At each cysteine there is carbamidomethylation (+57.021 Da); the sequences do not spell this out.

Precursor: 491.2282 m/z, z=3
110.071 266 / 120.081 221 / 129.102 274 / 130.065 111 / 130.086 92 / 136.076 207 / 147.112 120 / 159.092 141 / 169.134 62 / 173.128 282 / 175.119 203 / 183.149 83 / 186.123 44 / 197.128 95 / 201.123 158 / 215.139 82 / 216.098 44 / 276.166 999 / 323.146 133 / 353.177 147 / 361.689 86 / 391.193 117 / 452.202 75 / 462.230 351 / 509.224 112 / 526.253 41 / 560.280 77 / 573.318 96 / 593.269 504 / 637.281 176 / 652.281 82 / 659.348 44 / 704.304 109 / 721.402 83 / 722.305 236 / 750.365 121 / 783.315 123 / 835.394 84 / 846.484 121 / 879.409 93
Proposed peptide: GQHWQLEMADTR
Reliability: 0.99
Mods: none
Matched intensity: 57%
Protein match: Acyl-CoA-binding domain-containing protein 5 (ACBD5, Q5T8D3)
Taxon: Homo sapiens
Order not fixed by the main ion series: G1-H3
Fragment ions: 175.119 y1; 276.166 y2; 391.193 y3; 462.230 y4; 593.269 y5; 722.305 y6; 835.394 y7; 323.146 b3; 509.224 b4; 637.281 b5; 750.365 b6; 879.409 b7; 704.304 y6-H2O; 452.202 int. QHW; 110.071 immonium H; 159.092 immonium W

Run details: The biological source of the sample is Homo sapiens. The protease used was trypsin. Fragmentation mode: HCD.